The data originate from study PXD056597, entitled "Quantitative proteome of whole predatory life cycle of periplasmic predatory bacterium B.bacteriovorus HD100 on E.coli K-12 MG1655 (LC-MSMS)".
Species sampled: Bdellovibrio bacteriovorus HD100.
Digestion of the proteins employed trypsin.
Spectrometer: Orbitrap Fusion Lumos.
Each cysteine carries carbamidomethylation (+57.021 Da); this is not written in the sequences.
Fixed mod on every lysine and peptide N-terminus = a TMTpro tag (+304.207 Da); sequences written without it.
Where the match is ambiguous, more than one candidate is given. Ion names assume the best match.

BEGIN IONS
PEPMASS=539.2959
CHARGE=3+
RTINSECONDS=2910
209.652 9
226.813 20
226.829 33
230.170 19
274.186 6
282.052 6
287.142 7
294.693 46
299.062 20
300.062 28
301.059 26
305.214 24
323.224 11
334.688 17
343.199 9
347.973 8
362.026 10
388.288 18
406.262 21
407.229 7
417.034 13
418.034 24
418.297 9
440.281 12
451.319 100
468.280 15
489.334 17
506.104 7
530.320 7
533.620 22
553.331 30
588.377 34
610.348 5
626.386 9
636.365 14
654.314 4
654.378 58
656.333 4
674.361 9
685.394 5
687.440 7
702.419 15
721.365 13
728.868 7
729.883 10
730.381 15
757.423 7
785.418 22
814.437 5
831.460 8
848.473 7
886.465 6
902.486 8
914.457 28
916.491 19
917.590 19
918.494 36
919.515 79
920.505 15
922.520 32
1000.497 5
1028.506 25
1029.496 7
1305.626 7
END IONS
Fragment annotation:
y1 +K 451.319
y2 +H 588.377
y2 2+ 294.693
y3 +N 702.419
y4 +E 831.460
b1 +T 406.262
b2 +F 553.331
b3 +T 654.378
b4 +M 785.418
b5 +E 914.457
b6 +N 1028.506
y3-NH3 685.394
y3-NH3 2+ 343.199
y4-NH3 814.437
y4-H2O 2+ 407.229
b3-H2O 636.365
a3 626.386
a4 757.423
a5 886.465
parent-NH3 3+ 533.620
intact tag 305.214
Candidate sequences:
1) TFTMENHK | near certain, 99%
Molecular formula: C59[13C]14H116N14[15N]4O20S | Calculated monoisotopic mass: 1614.8685 Da | Precursor error: -1.6 ppm | Share of listed intensity explained: 43% | Bond coverage: 7 of 7 | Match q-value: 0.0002 | Protein match: Spb1 gene forserine protease (AJ428902) related protein (Bd2272, Q6MKV5) | Position in protein: 38-45 | Taxon: Bdellovibrio bacteriovorus | Observed mass: 1614.866 Da | Residues the ladder does not order: none